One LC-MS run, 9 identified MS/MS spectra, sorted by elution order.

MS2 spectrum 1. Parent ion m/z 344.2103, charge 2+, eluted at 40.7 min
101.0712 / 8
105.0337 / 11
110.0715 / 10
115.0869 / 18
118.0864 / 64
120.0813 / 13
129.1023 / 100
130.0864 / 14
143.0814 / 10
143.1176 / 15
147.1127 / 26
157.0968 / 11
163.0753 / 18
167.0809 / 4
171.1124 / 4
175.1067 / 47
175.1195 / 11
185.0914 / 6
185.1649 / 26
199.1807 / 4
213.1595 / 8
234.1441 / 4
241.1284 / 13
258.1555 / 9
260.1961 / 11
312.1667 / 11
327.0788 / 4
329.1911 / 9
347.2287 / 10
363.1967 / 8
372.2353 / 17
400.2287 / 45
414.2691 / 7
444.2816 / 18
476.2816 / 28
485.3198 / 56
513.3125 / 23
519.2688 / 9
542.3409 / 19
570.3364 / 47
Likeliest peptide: TRAALGV - 98%
From protein: Alpha-fetoprotein (AFP, P02771)
Taxon: Homo sapiens
Order not fixed by the main ion series: T1-R2
Ions assigned:
* 118.0864 = y1
* 157.0968 = y2-H2O
* 175.1067 = y2
* 241.1284 = b2-NH3
* 258.1555 = b2
* 312.1667 = b3-NH3
* 329.1911 = b3
* 372.2353 = a4
* 400.2287 = b4
* 485.3198 = a5
* 513.3125 = b5
* 542.3409 = a6
* 570.3364 = b6

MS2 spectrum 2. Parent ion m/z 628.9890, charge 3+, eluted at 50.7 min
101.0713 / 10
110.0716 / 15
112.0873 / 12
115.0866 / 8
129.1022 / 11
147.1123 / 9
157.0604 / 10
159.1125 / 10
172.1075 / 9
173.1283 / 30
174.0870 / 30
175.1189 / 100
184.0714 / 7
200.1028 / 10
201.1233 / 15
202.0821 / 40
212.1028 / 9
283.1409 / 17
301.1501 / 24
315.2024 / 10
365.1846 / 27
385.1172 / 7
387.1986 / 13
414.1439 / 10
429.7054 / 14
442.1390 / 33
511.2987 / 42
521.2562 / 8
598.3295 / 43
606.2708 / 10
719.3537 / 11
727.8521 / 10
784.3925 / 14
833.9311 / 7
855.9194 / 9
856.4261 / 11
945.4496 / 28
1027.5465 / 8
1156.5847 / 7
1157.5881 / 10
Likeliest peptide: NSVLTNRIEEGERPDR - 90%
From protein: Putative helicase MOV-10 (Mov10, P23249)
Taxon: Mus musculus
Order not fixed by the main ion series: N1-S2, L4-E9, G11-R13, P14-D15
Ions assigned:
* 112.0873 = immonium R-NH3
* 174.0870 = a2
* 175.1189 = y1
* 184.0714 = b2-H2O
* 202.0821 = b2
* 283.1409 = b3-H2O
* 301.1501 = b3
* 365.1846 = y6^2
* 387.1986 = y3
* 429.7054 = y7^2
* 727.8521 = y12-NH3^2
* 784.3925 = y13-NH3^2
* 833.9311 = y14-NH3^2
* 855.9194 = b15^2
* 856.4261 = b15^2 M+1
* 1027.5465 = b9
* 1156.5847 = b10
* 1157.5881 = b10 M+1

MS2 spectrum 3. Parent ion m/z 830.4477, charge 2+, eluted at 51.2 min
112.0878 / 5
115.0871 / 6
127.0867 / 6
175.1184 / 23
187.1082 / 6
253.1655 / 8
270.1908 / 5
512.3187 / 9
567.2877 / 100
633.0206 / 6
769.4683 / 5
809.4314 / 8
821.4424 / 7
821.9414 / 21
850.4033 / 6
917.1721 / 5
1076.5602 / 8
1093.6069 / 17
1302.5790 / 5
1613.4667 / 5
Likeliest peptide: LRLEAARPADAGTYR - 90%
From protein: Immunoglobulin superfamily member 8 (Igsf8, Q8R366)
Taxon: Mus musculus
Order not fixed by the main ion series: L1-R2, L3-E4, A5-R7, P8-D10, A11-Y14
Ions assigned:
* 112.0878 = immonium R-NH3
* 175.1184 = y1
* 253.1655 = b2-NH3
* 270.1908 = b2
* 512.3187 = b4
* 567.2877 = y5
* 821.4424 = precursor-H2O^2
* 821.9414 = precursor-NH3^2
* 850.4033 = y8
* 1093.6069 = b10

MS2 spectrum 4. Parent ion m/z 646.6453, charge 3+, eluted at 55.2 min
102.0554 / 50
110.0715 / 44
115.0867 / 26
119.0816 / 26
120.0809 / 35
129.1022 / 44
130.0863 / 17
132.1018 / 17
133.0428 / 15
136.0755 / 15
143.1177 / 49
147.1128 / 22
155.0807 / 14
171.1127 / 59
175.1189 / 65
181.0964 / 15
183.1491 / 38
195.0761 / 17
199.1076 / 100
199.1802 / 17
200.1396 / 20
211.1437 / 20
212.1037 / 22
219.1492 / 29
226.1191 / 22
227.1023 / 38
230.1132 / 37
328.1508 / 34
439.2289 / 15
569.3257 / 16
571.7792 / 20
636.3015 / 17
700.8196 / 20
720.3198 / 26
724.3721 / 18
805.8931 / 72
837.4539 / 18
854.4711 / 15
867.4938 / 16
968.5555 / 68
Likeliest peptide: TPEPLEEGPAEEAGRAER - 90%
From protein: F-actin-uncapping protein LRRC16A (Carmil1, Q6EDY6)
Taxon: Mus musculus
Order not fixed by the main ion series: T1-P2, P4-L5, G8-E17
Ions assigned:
* 102.0554 = immonium E
* 171.1127 = a2
* 175.1189 = y1
* 181.0964 = b2-H2O
* 199.1076 = b2
* 226.1191 = internal GPA
* 328.1508 = b3
* 571.7792 = y11^2
* 636.3015 = y12^2
* 700.8196 = y13^2
* 805.8931 = y15^2

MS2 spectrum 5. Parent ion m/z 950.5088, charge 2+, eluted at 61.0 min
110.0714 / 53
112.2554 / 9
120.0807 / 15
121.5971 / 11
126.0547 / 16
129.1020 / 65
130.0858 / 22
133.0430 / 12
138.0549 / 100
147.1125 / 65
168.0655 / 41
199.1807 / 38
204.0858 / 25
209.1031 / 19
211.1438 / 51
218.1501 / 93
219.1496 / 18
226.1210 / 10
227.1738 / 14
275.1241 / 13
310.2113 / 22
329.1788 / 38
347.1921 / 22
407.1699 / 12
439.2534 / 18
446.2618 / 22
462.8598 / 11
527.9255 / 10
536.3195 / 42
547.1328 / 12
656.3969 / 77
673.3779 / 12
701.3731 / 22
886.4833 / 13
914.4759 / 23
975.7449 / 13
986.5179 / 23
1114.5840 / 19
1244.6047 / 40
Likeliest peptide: ILEAHHNVAQMPLVEAK - 99%
From protein: Fermitin family homolog 1 (Fermt1, P59113)
Taxon: Mus musculus
Order not fixed by the main ion series: E3-H6, N7-V8, A9-M11, P12-L13
Ions assigned:
* 110.0714 = immonium H
* 129.1020 = y1-H2O
* 130.0858 = y1-NH3
* 147.1125 = y1
* 199.1807 = a2
* 209.1031 = internal AH
* 211.1438 = internal PL
* 218.1501 = y2
* 227.1738 = b2
* 275.1241 = internal HH
* 310.2113 = internal PLV
* 329.1788 = y3-H2O
* 347.1921 = y3
* 439.2534 = internal PLVE
* 446.2618 = y4
* 656.3969 = y6
* 673.3779 = a6
* 701.3731 = b6
* 886.4833 = a8
* 914.4759 = b8
* 986.5179 = y9
* 1244.6047 = b11

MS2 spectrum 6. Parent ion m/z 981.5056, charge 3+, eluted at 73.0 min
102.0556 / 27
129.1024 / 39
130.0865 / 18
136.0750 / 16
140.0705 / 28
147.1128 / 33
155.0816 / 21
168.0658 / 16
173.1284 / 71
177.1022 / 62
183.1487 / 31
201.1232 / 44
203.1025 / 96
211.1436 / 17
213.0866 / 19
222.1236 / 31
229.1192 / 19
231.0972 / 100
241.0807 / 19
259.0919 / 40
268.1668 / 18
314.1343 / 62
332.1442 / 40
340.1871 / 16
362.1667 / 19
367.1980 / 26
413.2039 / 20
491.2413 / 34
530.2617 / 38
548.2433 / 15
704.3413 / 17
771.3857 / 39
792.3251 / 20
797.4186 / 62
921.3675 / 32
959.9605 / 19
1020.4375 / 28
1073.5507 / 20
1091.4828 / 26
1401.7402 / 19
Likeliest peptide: VRGHRPGTHWEIDFTEVKPGLYGYK - 90%
Order not fixed by the main ion series: V1-D13, F14-E16, V17-K18, P19-L21, G23-Y24
Ions assigned:
* 102.0556 = immonium E
* 129.1024 = y1-H2O
* 130.0865 = y1-NH3
* 136.0750 = immonium Y
* 147.1128 = y1
* 268.1668 = internal PGL
* 367.1980 = y3
* 530.2617 = y4
* 771.3857 = b13^2
* 797.4186 = y7
* 959.9605 = b16^2
* 1073.5507 = b18^2
* 1401.7402 = y12

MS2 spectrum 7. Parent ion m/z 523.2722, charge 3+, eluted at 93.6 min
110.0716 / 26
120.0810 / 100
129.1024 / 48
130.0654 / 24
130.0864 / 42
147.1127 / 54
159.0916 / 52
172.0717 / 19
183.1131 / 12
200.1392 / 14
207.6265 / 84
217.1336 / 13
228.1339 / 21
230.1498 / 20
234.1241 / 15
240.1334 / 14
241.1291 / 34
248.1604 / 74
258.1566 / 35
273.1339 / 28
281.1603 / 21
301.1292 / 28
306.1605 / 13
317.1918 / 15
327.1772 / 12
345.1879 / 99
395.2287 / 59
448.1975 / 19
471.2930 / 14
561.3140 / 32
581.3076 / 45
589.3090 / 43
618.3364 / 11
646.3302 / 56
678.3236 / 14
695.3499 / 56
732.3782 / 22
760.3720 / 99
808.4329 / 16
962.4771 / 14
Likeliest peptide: TRSPFGNLNWFTK - 99%
From protein: Anoctamin-6 (Ano6, Q6P9J9)
Taxon: Mus musculus
Order not fixed by the main ion series: T1-R2, P4-F5
Ions assigned:
* 120.0810 = immonium F
* 129.1024 = y1-H2O
* 130.0864 = y1-NH3
* 147.1127 = y1
* 159.0916 = immonium W
* 172.0717 = internal GN
* 200.1392 = internal NL-CO
* 228.1339 = internal NL
* 230.1498 = y2-H2O
* 241.1291 = b2-NH3
* 248.1604 = y2
* 258.1566 = b2
* 273.1339 = internal NW-CO
* 301.1292 = internal NW
* 317.1918 = a3
* 327.1772 = b3-H2O
* 345.1879 = b3
* 395.2287 = y3
* 448.1975 = internal NWF
* 561.3140 = a5
* 581.3076 = y4
* 589.3090 = b5
* 618.3364 = a6
* 646.3302 = b6
* 678.3236 = y5-NH3
* 695.3499 = y5
* 732.3782 = a7
* 760.3720 = b7
* 808.4329 = y6
* 962.4771 = y8-NH3

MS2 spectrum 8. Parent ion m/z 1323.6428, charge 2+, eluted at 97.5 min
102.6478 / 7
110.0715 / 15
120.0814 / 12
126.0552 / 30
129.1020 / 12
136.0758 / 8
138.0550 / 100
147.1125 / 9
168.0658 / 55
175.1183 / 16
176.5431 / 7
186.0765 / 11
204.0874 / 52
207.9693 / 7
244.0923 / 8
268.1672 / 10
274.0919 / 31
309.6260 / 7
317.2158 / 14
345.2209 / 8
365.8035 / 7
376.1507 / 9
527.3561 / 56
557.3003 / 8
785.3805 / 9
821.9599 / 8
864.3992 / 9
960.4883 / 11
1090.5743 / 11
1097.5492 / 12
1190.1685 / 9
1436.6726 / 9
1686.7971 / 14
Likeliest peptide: GC[Carbamidomethyl]TLRFELLGC[Carbamidomethyl]ELHGC[Carbamidomethyl]SEPLGLK - 90%
From protein: Lactadherin (Mfge8, P21956)
Taxon: Mus musculus
Order not fixed by the main ion series: G1-E7, G10-E12, G15-E18, P19-L20, G21-L22
Ions assigned:
* 110.0715 = immonium H
* 120.0814 = immonium F
* 129.1020 = y1-H2O
* 147.1125 = y1
* 268.1672 = internal PLG
* 317.2158 = y3
* 527.3561 = y5
* 864.3992 = b7
* 960.4883 = y9
* 1090.5743 = b9
* 1097.5492 = y10
* 1436.6726 = b12
* 1686.7971 = b14

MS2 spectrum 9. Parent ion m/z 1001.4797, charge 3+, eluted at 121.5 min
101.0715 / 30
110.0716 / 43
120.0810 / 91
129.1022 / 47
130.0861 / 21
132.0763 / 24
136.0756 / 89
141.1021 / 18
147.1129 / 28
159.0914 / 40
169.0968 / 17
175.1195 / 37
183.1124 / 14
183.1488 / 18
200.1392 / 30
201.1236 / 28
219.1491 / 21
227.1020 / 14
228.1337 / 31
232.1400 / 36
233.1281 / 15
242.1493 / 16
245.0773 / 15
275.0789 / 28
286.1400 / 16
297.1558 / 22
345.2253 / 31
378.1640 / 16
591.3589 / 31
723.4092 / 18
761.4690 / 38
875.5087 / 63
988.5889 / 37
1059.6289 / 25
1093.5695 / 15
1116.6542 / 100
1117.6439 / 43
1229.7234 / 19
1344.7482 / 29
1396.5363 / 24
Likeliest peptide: NC[Carbamidomethyl]GSFTREEADEYVDIGALNGIFVLGR - 99%
From protein: ATP-citrate synthase (Acly, Q91V92)
Taxon: Mus musculus
Order not fixed by the main ion series: N1-C2, G3-E12, Y13-V14, G21-I22, F23-V24
Ions assigned:
* 120.0810 = immonium F
* 136.0756 = immonium Y
* 175.1195 = y1
* 200.1392 = internal LN-CO
* 228.1337 = internal LN
* 232.1400 = y2
* 242.1493 = internal IGA
* 245.0773 = internal DE
* 275.0789 = b2
* 286.1400 = internal DIG
* 345.2253 = y3
* 378.1640 = internal YVD
* 591.3589 = y5
* 761.4690 = y7
* 875.5087 = y8
* 988.5889 = y9
* 1059.6289 = y10
* 1116.6542 = y11
* 1229.7234 = y12
* 1344.7482 = y13
* 1396.5363 = b12

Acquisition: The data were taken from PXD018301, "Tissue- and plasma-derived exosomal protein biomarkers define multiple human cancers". Species in the dataset: Homo sapiens and Mus musculus. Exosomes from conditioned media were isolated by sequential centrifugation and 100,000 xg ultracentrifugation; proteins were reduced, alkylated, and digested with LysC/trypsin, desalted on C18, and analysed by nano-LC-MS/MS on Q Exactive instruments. Sample conditions: strain: Pan02 (pancreatic cancer cell line); material: exosomes from cell culture supernatant; extract: sequential ultracentrifugation, tryptic digest. Digestion protease: trypsin. Fragmentation method: HCD.